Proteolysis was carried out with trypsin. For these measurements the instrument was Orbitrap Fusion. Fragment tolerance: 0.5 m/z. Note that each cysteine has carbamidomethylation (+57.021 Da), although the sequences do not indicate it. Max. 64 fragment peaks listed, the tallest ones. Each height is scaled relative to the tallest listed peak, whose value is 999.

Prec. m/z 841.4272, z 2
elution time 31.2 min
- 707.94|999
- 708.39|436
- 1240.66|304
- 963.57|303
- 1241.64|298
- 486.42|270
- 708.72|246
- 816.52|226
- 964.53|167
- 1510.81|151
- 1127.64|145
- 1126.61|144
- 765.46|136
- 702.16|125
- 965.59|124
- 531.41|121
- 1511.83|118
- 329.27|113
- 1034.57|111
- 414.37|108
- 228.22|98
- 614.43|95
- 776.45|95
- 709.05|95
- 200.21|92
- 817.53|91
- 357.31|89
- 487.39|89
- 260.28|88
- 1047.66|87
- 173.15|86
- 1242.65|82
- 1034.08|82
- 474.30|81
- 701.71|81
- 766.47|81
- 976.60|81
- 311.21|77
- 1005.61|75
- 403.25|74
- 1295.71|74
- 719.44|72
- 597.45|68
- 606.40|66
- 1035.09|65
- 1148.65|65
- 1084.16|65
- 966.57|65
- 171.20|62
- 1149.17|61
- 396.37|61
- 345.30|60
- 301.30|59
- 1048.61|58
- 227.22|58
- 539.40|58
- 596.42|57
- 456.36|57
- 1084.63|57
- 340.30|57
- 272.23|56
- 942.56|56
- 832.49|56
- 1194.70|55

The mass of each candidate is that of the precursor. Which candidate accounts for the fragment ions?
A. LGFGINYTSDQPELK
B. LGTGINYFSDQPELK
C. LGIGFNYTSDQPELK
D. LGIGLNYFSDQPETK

Answer: B
The b and y ions that match come to 9 for A, 12 for B, 9 for C and 5 for D.

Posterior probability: 0.99
Ion assignments: 260.28 y2, 486.42 y4, 614.43 y5, 816.52 y7, 963.57 y8, 1126.61 y9, 1240.66 y10, 1511.83 y13, 171.20 b2, 272.23 b3, 329.27 b4, 719.44 b7, 596.42 y5-H2O, 597.45 y5-NH3, 311.21 b4-H2O, 539.40 b6-NH3, 301.30 a4, 414.37 a5, 832.49 p-H2O++, 487.39 y4 iso1, 817.53 y7 iso1, 964.53 y8 iso1, 1241.64 y10 iso1